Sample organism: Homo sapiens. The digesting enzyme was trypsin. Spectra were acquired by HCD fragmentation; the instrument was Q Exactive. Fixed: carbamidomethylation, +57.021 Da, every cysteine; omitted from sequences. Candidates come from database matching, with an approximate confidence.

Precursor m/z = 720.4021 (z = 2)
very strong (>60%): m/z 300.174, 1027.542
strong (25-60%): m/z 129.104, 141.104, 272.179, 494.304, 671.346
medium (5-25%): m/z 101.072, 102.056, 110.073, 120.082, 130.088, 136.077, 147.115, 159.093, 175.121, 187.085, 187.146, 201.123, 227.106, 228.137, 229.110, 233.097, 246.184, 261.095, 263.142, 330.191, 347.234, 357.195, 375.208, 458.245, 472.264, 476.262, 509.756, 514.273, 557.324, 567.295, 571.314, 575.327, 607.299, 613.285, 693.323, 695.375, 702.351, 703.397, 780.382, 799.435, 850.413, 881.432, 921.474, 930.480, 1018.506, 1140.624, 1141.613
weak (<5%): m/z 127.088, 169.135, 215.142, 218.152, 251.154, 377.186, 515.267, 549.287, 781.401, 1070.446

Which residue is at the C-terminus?
K (lysine).

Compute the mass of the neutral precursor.
1438.790 Da, obtained as 2 × (m/z − 1.00728).

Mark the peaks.
ion	m/z
y1	147.115
y5	671.346
y6	799.435
y7	930.480
y8	1027.542
y8++	514.273
y9	1140.624
b2	300.174
y1-H2O	129.104
y1-NH3	130.088
a2	272.179
internal PMKPYY	780.382
Y immonium	136.077
W immonium	159.093

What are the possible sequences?
IWIPMKPYYTK
Match confidence: 0.99
Runners-up: none in contention

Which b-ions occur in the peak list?
b2.

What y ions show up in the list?
y1, y5, y6, y7, y8 and y9.

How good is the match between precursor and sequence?
The error is +14.8 ppm relative to the theoretical m/z of 720.3914.

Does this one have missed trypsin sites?
Missed sites: 0.